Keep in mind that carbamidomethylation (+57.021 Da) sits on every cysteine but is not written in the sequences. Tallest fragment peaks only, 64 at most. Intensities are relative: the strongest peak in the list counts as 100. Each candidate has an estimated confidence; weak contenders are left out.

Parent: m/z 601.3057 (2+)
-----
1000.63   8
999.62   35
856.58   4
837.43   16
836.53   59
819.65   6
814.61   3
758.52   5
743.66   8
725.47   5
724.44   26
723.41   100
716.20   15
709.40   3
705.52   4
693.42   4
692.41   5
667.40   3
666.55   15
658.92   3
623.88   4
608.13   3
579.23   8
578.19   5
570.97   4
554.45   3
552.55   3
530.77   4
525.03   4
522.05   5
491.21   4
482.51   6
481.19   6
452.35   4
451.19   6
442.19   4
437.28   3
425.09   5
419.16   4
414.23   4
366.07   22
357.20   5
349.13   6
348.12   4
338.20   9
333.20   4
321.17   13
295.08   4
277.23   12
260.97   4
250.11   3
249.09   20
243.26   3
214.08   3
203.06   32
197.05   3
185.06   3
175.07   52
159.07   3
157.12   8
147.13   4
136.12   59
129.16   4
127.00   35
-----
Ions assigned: y5 at 666.55, y6 at 723.41, y7 at 836.53, y8 at 999.62, b2 at 203.06, b3 at 366.07, y1-H2O at 157.12, y2-NH3 at 321.17, y6-H2O at 705.52, b2-H2O at 185.06, b3-H2O at 348.12, y1 or a2 at 175.07, y2 or a3 at 338.20, immonium Y at 136.12, y5 M+1 at 667.40, y6 M+1 at 724.44, y7 M+1 at 837.43, y8 M+1 at 1000.63
Top hit: AMYLGNTIYR
Certainty: 0.99
Monoisotopic mass: 1200.5961 Da; Source protein: L,D-transpeptidase (KEC54_14920, A0A2N9AQX6); Position in protein: 170-179; Residues whose order the peaks leave open: A1-M2, N6-R10

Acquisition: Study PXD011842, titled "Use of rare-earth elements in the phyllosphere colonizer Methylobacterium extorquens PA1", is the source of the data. Taxon: Methylorubrum extorquens PA1. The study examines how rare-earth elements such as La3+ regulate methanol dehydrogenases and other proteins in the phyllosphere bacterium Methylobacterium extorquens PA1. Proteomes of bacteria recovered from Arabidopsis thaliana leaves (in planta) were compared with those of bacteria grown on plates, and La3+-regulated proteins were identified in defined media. Recorded for this sample: strain: PA1; material: bacterial cells. Digest: trypsin. Instrument: Orbitrap Fusion; fragmentation: HCD. Low-resolution MS/MS; allow 0.5 m/z on fragment masses.